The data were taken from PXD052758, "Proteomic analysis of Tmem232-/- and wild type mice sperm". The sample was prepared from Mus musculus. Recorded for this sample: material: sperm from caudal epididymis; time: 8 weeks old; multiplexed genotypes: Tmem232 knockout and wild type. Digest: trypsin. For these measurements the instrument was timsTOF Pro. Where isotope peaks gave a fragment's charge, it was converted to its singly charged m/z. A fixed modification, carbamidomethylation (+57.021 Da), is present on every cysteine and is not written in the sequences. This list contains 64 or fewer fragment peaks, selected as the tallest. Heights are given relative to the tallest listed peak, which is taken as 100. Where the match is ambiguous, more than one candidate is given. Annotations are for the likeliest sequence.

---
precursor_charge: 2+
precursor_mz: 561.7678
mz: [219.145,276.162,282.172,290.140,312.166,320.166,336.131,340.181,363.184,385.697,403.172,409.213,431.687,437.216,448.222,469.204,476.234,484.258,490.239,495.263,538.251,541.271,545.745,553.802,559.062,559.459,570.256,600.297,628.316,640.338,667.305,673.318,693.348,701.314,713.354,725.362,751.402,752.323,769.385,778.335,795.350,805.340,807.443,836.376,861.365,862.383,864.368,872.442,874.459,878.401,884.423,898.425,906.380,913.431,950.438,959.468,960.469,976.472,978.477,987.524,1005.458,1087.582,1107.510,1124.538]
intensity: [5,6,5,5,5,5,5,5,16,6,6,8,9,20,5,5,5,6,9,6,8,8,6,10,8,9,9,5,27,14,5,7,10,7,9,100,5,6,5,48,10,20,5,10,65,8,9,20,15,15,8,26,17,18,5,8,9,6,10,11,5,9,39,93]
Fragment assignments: 276.162 y2, 484.258 y4, 541.271 y5, 628.316 y6, 725.362 y7, 363.184 y7²⁺, 872.442 y8, 959.468 y9, 960.469 y9 M+1
Peptide: YSFPSGHATR
Probability correct: 99%
Other possibilities: -
Molecular formula: C50H71N15O15; Calculated mass: 1121.5254 Da; Intensity explained: 23%; Protein match: Polyisoprenoid diphosphate/phosphate phosphohydrolase PLPP6 (Plpp6, Q9D4F2); Position in protein: 205-214; Taxon: Mus musculus